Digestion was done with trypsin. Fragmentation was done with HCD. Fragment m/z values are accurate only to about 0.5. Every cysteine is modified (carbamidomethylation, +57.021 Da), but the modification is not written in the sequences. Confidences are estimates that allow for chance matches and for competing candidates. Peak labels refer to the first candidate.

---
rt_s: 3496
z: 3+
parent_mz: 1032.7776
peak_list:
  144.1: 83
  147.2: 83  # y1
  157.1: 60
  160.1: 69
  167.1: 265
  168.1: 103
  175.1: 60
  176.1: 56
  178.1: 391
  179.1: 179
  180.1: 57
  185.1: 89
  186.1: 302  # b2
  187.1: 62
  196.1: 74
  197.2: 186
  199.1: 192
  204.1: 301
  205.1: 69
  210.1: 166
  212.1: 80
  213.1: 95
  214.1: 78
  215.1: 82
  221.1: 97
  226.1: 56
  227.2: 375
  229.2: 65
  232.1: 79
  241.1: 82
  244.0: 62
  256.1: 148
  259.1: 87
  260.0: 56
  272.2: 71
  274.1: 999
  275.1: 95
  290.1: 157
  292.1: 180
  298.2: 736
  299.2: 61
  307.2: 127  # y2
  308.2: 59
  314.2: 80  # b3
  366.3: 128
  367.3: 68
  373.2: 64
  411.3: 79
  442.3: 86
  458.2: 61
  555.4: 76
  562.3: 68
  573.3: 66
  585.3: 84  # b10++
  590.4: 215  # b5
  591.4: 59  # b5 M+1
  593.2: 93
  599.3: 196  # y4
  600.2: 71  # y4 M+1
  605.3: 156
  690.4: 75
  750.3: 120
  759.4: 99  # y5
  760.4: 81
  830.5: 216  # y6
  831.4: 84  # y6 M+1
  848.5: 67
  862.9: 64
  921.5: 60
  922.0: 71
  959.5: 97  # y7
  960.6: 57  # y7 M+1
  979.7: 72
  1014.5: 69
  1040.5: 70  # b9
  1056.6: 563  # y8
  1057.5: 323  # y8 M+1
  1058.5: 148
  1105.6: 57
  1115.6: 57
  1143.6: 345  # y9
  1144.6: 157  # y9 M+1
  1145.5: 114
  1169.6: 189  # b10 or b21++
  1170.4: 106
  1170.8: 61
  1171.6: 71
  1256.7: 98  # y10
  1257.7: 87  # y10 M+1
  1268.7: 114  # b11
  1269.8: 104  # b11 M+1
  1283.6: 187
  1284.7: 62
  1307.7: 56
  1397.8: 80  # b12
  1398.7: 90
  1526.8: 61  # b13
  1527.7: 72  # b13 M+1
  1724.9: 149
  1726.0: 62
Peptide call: KGQYLSM[+15.9949]DTEVEEENALSPEACYECK (0.99)
Modifications: oxidation on M7; Matched intensity: 31%; Observed mass: 3095.311 Da; Termini: one end was not made by the enzyme